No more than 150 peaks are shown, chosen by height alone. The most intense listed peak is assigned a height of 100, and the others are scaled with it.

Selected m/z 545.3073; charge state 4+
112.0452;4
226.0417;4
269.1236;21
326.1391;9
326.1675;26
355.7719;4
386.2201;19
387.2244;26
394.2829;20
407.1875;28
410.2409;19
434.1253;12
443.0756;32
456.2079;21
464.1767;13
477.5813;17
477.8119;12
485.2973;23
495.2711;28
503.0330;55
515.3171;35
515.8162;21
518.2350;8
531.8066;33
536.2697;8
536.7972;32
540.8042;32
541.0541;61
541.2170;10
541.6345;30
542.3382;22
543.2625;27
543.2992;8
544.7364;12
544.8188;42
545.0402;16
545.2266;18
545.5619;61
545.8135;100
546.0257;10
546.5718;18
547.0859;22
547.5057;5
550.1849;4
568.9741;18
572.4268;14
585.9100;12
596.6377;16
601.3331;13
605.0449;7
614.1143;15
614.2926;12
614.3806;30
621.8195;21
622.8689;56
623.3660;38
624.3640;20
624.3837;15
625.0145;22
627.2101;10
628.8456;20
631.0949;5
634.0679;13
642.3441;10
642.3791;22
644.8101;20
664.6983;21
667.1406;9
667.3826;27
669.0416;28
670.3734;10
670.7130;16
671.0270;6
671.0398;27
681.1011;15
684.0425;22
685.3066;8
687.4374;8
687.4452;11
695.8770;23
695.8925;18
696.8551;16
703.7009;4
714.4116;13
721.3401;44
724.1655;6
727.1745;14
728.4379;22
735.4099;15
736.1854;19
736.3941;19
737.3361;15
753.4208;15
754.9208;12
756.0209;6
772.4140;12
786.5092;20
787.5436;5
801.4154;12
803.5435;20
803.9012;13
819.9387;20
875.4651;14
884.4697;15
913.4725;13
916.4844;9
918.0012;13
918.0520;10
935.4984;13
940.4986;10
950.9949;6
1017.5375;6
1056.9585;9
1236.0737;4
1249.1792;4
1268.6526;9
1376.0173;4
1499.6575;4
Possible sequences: {"GLKLEETYTNKDVDKALLK": "fairly high, 90%"}
PTMs: none
Mass error: +2.6 ppm
Share of listed intensity explained: 22%
From protein: Hydroxymethylglutaryl-CoA synthase, mitochondrial (Hmgcs2, P54869)
Species: Mus musculus
Neutral mass: 2177.200 Da
Order not fixed by the main ion series: G1-K3, L4-E6, T9-N10, K11-D12, K15-K19
Marked peaks: 386.2201 -> b7++; 394.2829 -> b4-H2O+; 515.3171 -> y9++; 515.8162 -> y9++ M+1; 536.2697 -> b14+++; 540.8042 -> parent-H2O++++; 541.0541 -> parent-NH3++++; 622.8689 -> y11++; 623.3660 -> y11++ M+1; 642.3791 -> a6+; 670.3734 -> b6+; 687.4374 -> y6+; 695.8770 -> y12-NH3++; 696.8551 -> b12++; 753.4208 -> b7-H2O+; 754.9208 -> y13++; 786.5092 -> y7+; 803.9012 -> b14++; 875.4651 -> y15-NH3++; 916.4844 -> b8-H2O+; 940.4986 -> y16++; 950.9949 -> b17-H2O++; 1017.5375 -> b9-H2O+

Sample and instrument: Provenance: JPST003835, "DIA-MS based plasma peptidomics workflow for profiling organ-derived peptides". Source organism: Mus musculus. The sample: material: liver; extract: endogenous peptide extract. Was there a digestion step? No, the peptides were measured without protease treatment. MS/MS acquired on timsTOF HT.